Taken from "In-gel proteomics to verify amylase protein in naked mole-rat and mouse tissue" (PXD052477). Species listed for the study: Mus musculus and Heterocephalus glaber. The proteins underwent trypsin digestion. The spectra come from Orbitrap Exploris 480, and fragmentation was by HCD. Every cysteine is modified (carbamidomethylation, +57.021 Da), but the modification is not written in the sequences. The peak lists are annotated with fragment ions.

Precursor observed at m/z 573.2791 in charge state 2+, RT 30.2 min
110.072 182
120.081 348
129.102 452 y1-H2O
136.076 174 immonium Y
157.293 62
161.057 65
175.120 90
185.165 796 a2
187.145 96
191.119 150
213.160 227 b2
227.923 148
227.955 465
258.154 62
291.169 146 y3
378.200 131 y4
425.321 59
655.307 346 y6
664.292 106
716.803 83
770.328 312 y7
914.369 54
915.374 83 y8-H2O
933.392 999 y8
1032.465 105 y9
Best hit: LVYDSW(+3.99)SSGK
Estimated probability: 0.90
Modifications: oxidation to kynurenine on W6 | Calculated mass: 1144.5401 Da | Matched intensity: 66% | Measured neutral mass: 1144.544 Da